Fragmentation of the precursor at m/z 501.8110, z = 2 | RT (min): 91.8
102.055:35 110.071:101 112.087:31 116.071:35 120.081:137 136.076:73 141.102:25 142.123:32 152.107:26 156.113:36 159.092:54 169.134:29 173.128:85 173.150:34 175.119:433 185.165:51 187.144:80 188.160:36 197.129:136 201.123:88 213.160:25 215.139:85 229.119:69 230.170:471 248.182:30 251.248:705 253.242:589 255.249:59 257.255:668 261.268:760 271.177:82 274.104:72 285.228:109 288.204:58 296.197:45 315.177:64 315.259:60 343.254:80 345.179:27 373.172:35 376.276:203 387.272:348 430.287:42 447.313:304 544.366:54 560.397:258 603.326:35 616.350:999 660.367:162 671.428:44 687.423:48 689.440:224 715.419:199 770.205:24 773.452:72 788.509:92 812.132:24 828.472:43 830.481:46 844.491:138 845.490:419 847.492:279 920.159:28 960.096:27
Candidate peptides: {"(tmt)-LSDAVIR": "uncertain, 45%", "(tmt)-ISDAVLR": "uncertain, 45%"}
Fragment assignments, taking the likeliest candidate:
175.119 → y1
288.204 → y2
387.272 → y3
660.367 → y6
343.254 → b1
430.287 → b2
616.350 → b4
715.419 → b5
271.177 → y2-17
315.259 → a1
687.423 → a5
274.104 → int SDA
373.172 → int SDAV
112.087 → immonium R-17
230.170 → tag ion

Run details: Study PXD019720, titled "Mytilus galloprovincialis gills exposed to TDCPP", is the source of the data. The sample under study is from Mytilus galloprovincialis. Recorded for this sample: run type: fraction series; material: gills; mixed conditions: control, solvent control (acetone) and TDCPP 10 µg/L at 7 and 28 days; extract: high pH reversed-phase peptide fraction; fraction: fraction 4. Proteins were proteolysed with trypsin. Spectra were acquired on LTQ Orbitrap Elite.